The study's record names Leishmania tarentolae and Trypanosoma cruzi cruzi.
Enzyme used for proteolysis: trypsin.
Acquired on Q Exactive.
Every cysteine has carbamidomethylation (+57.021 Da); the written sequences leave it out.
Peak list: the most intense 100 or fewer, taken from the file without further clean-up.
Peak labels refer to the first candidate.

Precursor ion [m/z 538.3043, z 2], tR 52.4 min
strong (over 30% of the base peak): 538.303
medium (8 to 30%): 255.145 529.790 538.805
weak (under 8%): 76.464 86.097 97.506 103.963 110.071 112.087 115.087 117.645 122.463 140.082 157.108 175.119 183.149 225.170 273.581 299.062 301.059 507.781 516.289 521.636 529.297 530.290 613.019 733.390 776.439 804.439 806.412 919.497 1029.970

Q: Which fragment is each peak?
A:
mz,ion
538.303,p++
538.805,p++ isotope
529.790,p-NH3++
255.145,y2-NH3
804.439,b8
919.497,y9
175.119,y1
806.412,y8
776.439,a8
86.097,L/I immonium
530.290,p-NH3++ isotope
112.087,R-NH3 immonium
157.108,y1-H2O
733.390,b7
529.297,p-H2O++

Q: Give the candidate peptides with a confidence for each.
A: RLTSFGAAPR - very high

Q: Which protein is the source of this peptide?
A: LysM domain-containing protein (C4B63_188g53, A0A2V2UPC4, Trypanosoma cruzi), residues 530 to 539; it is shared, with other genes numbering 3.